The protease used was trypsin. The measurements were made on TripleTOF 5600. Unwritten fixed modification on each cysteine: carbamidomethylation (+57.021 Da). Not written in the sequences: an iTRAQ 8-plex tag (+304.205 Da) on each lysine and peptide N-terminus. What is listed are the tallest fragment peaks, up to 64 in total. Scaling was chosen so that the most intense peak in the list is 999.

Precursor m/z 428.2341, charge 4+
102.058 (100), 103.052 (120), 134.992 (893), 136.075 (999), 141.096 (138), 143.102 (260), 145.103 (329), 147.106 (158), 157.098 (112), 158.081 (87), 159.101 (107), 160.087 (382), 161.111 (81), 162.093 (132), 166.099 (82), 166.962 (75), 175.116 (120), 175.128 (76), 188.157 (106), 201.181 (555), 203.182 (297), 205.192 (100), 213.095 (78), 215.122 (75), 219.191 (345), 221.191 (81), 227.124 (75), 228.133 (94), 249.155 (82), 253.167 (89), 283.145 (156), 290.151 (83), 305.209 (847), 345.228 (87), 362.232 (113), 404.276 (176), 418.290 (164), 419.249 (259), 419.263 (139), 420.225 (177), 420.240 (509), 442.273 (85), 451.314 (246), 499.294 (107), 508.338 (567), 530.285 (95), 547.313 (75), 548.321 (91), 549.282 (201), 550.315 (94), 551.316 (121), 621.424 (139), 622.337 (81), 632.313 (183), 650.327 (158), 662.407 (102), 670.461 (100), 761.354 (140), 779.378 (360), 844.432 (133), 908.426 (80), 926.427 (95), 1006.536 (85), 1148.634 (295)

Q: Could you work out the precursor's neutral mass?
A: Neutral mass = 4 × (m/z − 1.00728) = 1708.907 Da.

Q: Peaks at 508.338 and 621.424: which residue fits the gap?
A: A difference of 113.086 is observed; it matches leucine or isoleucine (L/I), residue mass 113.084.

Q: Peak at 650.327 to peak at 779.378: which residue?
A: The interval measures 129.051 and matches glutamate (E), residue mass 129.043.

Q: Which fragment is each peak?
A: 451.314 is y1 +K, 508.338 is y2 +G, 621.424 is y3 +L, 420.240 is b1 +D, 549.282 is b2 +E, 650.327 is b3 +T, 779.378 is b4 +E, 926.427 is b5 +F, 632.313 is b3-18, 761.354 is b4-18, 908.426 is b5-18, 622.337 is a3, 136.075 is Y immonium

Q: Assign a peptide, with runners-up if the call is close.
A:
1. DETEFYLGK, probability 99%

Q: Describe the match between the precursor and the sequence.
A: Computed m/z 428.2356, giving -3.5 ppm error.

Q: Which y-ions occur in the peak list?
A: y1, y2 and y3.